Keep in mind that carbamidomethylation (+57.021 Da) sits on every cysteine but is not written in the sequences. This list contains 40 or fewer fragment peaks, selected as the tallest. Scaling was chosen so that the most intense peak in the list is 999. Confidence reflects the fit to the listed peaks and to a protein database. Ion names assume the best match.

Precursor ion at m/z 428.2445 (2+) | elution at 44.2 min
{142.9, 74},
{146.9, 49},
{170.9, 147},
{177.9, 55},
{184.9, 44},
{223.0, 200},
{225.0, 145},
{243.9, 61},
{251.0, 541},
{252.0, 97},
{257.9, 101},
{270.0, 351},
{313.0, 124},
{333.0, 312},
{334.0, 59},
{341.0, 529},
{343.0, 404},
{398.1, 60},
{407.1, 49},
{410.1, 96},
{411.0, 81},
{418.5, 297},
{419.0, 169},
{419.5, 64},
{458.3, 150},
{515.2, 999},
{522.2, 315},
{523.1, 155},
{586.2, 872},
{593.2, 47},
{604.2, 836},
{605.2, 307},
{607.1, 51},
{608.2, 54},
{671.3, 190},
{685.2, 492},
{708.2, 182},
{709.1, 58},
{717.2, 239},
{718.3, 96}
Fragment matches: 515.2 -> y4+, 257.9 -> y4++, 586.2 -> y5+, 685.2 -> y6+, 170.9 -> b2+, 270.0 -> b3+, 341.0 -> b4+, 142.9 -> a2+, 313.0 -> a4+, 410.1 -> a5+, 343.0 -> y2-H2O+ or y6++, 419.0 -> precursor-H2O++
Best match: GLVAPGWR - fairly confident, 95%
Chemical formula: C40H62N12O9
Monoisotopic mass: 854.4763 Da
Explained intensity: 48%

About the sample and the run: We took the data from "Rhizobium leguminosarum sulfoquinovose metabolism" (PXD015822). Taxonomy: Rhizobium cf. leguminosarum. Conditions of this sample: material: whole cell lysate; treatment: sulfoquinovose. Digested with trypsin. Measured on LTQ Orbitrap Elite (CID). MS2 resolution: low (0.5 m/z tolerance).